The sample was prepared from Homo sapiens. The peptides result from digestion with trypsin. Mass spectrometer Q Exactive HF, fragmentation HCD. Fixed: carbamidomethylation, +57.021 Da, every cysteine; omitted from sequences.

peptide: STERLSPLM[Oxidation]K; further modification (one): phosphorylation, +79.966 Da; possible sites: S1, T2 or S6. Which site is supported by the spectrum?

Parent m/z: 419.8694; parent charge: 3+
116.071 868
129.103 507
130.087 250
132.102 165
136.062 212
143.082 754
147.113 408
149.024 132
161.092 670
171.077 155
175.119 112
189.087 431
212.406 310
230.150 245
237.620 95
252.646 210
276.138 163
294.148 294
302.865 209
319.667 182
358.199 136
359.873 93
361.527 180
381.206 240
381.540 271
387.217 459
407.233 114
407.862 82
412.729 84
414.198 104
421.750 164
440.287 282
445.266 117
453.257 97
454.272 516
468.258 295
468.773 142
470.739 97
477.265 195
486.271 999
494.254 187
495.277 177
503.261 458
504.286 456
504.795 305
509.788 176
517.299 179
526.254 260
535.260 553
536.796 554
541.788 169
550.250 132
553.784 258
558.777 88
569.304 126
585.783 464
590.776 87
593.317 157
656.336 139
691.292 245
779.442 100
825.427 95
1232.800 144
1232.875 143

When tested against b2 at 189.087, y7²⁺ at 470.739 and y8²⁺ at 535.260, the placement at S6 holds and the placement at T2 does not. Localization to S6 is in line with b2 at 189.087, y8²⁺ at 535.260 and y9²⁺ at 585.783; localization to S1 is not. Assigned site S6: STERLS[Phospho]PLM[Oxidation]K.

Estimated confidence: 0.99
Interpreted peaks: 147.113 y1 +K, 294.148 y2 +M[Oxidation], 407.233 y3 +L, 504.286 y4 +P, 252.646 y4²⁺, 470.739 y7²⁺ +RLS[Phospho], 535.260 y8²⁺ +E, 585.783 y9²⁺ +T, 189.087 b2 +ST, 237.620 b4²⁺ +ER, 129.103 y1-H2O, 130.087 y1-NH3, 230.150 y2-CH4SO, 276.138 y2-H2O, 440.287 y4-CH4SO, 421.750 y7-H3PO4²⁺, 486.271 y8-H3PO4²⁺, 503.261 y8-CH4SO²⁺, 526.254 y8-H2O²⁺, 536.796 y9-H3PO4²⁺, 553.784 y9-CH4SO²⁺, 171.077 b2-H2O, 569.304 b5-H2O, 656.336 b6-H3PO4, 161.092 a2